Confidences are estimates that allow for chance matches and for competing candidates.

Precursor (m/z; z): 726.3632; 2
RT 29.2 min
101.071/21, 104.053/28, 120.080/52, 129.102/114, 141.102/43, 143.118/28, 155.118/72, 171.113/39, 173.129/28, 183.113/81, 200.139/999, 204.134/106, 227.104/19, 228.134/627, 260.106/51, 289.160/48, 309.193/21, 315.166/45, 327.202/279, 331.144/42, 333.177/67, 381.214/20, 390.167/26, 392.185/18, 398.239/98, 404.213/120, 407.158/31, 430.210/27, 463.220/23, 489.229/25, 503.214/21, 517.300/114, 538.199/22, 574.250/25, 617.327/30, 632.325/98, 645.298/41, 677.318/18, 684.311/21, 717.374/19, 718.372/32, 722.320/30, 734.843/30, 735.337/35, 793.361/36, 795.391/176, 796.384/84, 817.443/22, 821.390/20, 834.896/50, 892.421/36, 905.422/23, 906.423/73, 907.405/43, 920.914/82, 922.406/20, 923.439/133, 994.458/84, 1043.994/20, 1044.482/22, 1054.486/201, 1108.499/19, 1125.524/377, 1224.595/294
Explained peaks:
mz,ion
101.071,imm(Q)
104.053,imm(M)
129.102,y1-H2O
143.118,int VA-CO
171.113,int VA
200.139,a2
204.134,y2
228.134,b2
260.106,int MQ
309.193,b3-H2O
315.166,y3-H2O
327.202,b3
331.144,int AMQ
333.177,y3
381.214,b4-NH3
398.239,b4
404.213,y4
407.158,int QYD
430.210,int VAMQ
463.220,int YDLA
517.300,y5
538.199,int MQYD
632.325,y6
795.391,y7
906.423,y8-NH3
923.439,y8
1054.486,y9
1108.499,y10-NH3
1125.524,y10
1224.595,y11
Suggested sequence: NIVAMQYDLAEGK
Estimated confidence: 99%
Modifications: none | Chemical formula: C63H102N16O21S | Error: -0.5 ppm | Explained intensity: 77% | Bonds covered: 10 of 12 | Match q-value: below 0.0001 | Protein's organism: Akkermansia muciniphila | Measured neutral mass: 1450.712 Da

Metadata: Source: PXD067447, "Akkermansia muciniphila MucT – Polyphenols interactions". Derived from Akkermansia muciniphila ATCC BAA-835. Experimental condition: strain: MucT (ATCC BAA-835); material: cells; medium: basal medium; treatment: vehicle control; time: 21 h. Enzyme used for proteolysis: trypsin. The mass spectrometer used was Orbitrap Exploris 480, with HCD as the fragmentation method.